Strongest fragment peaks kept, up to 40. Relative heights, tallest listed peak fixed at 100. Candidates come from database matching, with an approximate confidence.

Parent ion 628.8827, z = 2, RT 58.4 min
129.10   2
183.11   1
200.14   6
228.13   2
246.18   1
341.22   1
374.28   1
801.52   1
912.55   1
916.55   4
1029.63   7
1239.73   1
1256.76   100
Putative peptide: NLLDQSVIKKV - 0.99
Calculated mass: 1255.7500 Da | Intensity explained: 95% | From protein: Transcription factor AP-2-beta (TFAP2B, Q92481) | Protein positions: 191-201 | Neutral mass: 1255.751 Da | Stretches of unproven order: N1-L2, Q5-I8, K10-V11
Identified fragments: y2 = 246.18, y3 = 374.28, y7 = 801.52, y8 = 916.55, y9 = 1029.63, b2 = 228.13, b3 = 341.22, a2 = 200.14, prec = 1256.76

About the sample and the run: Species of origin: Homo sapiens. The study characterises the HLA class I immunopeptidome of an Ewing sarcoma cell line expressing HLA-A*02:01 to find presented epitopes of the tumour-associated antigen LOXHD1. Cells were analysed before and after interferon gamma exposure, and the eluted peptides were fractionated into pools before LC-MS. Digestion enzyme: none used. Acquired on Orbitrap Fusion.